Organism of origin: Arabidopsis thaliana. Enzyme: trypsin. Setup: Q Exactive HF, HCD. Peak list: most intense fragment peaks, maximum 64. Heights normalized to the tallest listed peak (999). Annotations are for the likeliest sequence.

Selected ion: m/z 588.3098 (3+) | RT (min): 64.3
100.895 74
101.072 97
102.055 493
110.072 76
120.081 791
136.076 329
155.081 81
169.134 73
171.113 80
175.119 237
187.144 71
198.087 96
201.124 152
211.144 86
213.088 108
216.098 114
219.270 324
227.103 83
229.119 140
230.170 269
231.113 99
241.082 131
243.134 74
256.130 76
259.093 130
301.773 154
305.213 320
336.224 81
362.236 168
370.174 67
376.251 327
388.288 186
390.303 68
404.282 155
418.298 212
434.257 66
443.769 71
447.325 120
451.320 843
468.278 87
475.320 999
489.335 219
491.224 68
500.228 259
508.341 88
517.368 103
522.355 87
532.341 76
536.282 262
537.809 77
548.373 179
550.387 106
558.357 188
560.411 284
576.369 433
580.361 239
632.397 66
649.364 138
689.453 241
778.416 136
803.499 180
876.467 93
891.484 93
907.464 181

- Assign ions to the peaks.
    451.320 y1+ +K(+304.21)
  580.361 y2+ +E
  376.251 b1+ +(+304.21)-A
  536.282 b2+ +C(+57.02)
  649.364 b3+ +I
  102.055 imm. E
  120.081 imm. F
  305.213 cleaved tag

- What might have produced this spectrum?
  (+304.21)-AC(+57.02)IEEFEEK(+304.21) (prob. 0.99)

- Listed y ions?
  y1 and y2.

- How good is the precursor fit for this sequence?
  The m/z calculates to 588.3108, so the error is -1.6 ppm.

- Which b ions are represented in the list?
  b1, b2 and b3.

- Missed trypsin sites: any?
  None.